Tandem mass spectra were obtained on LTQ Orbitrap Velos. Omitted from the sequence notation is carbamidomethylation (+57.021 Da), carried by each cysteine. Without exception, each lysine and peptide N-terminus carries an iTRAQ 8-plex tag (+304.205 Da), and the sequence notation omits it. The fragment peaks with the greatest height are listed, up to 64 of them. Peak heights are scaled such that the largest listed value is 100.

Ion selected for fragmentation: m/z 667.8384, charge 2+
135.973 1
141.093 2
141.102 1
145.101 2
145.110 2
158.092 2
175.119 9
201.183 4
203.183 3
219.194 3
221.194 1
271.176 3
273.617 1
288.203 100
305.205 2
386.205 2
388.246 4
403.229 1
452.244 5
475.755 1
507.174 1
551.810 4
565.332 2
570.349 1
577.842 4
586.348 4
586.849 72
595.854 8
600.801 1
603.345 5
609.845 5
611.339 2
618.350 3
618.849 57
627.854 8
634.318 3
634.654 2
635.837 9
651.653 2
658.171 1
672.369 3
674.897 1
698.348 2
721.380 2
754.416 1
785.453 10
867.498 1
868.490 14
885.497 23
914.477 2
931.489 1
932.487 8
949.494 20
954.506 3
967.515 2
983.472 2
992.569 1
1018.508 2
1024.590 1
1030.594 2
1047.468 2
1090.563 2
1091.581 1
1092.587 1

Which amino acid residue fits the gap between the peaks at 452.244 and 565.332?
The match is leucine or isoleucine (L/I): gap 113.088, residue mass 113.084.

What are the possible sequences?
  M[Oxidation]LS[Phospho]SIDLR: 95%

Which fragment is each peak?
y1 = 175.119; y2 = 288.203; y3 = 403.229; y5 = 603.345; b1 = 452.244; b2 = 565.332; b6 = 1047.468; y1-NH3 = 158.092; y2-NH3 = 271.176; y3-NH3 = 386.205; y6-H3PO4 = 672.369; y7-H3PO4 = 785.453; b4-H3PO4 = 721.380; b6-H3PO4 = 949.494; b6-CH4SO = 983.472; precursor-H3PO4++ = 618.849; precursor-CH4SO++ = 635.837

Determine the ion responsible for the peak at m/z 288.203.
The peak at m/z 288.203 is y2: the last 2 residues (LR), charge 1+.

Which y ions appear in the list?
y1, y2, y3 and y5.

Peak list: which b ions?
b1, b2 and b6.

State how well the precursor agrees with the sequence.
Theoretical m/z = 667.8383, thus error = +0.2 ppm.